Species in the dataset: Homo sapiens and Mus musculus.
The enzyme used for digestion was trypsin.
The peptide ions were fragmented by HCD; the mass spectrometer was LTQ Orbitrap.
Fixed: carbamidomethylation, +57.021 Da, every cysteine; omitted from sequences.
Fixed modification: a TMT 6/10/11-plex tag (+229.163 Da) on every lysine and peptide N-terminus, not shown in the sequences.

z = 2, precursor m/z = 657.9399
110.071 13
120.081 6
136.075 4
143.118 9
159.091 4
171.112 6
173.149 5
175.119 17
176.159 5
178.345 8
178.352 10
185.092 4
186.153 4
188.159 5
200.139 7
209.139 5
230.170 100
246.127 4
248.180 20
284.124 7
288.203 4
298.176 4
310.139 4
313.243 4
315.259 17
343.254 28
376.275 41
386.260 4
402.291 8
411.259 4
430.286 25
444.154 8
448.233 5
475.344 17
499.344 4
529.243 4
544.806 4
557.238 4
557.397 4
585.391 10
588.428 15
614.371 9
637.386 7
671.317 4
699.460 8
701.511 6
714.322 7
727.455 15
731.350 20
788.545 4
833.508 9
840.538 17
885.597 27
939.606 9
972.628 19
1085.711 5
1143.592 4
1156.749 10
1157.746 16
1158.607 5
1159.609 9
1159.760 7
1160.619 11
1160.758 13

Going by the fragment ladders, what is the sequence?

Taking the precursor at m/z 657.9399 with its charge of 2+, we get a neutral mass of 1313.865 Da.

The y-ion series, read from the C-terminus, with a start of 19.018 (water plus a proton):
y1 376.275: +357.257 = K(+229.16)
y2 475.344: +99.069 = V
y3 588.428: +113.084 = L/I
y4 701.511: +113.083 = L/I
y5 788.545: +87.034 = S
y6 885.597: +97.052 = P
y7 972.628: +87.031 = S
Step from the last y ion to MH+: 342.24 = L/I with the terminal +229.16

Series: b; read from: N-terminus; start: a proton (1.007):
b1 343.254: +342.247 = L/I with the terminal +229.16
b2 430.286: +87.032 = S
b4 614.371: +184.085 = possibly P + S
b5 727.455: +113.084 = L/I
b6 840.538: +113.083 = L/I
b7 939.606: +99.068 = V
From: last b ion; to: whole peptide (MH+ - H2O); difference: 357.26 = K(+229.16)

With a calculated mass of 1313.869 Da, LSPSLLVK is the matched peptide. Telling L from I takes more than these masses.

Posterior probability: 0.99
Peak identities: {"y1": 376.28, "y2": 475.34, "y3": 588.43, "y4": 701.51, "y5": 788.55, "y6": 885.60, "y7": 972.63, "b1": 343.25, "b2": 430.29, "b4": 614.37, "b5": 727.46, "b6": 840.54, "b7": 939.61, "y5-NH3++": 386.26, "a1": 315.26, "a2": 402.29, "a3": 499.34, "a5": 699.46, "internal-PSL": 298.18, "internal-PSLL": 411.26, "tag ion": 230.17}